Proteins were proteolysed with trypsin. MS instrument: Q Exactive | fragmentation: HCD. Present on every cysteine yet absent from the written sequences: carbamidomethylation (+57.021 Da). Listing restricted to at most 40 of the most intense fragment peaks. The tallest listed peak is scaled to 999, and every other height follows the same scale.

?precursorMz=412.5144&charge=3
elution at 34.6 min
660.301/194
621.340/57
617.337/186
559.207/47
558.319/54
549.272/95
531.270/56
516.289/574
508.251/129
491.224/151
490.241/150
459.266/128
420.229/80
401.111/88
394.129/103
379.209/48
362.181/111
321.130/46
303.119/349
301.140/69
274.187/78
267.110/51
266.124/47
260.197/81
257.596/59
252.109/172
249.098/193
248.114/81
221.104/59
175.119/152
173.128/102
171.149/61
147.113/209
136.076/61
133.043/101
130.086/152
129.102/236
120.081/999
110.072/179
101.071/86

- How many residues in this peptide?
  Peptide length = 9 residues.

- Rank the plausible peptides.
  {"HNCFQECLK": "confident"}

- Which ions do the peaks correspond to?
  imm F 120.081, y1-18 129.102, y1 147.113, y5-17 660.301, imm H 110.072, b2 252.109, y1-17 130.086, b3-18 394.129, imm C(cam) 133.043, y4 549.272, imm Q 101.071, y2 260.197, y3 420.229, b4 559.207
Looks chimeric with: QHLEITGGQVR (3+, m/z 413.23): y1 175.119, b2 266.124, y2 274.187, b3 379.209, y4 459.266, b4 508.251, y5 516.289, y6 617.337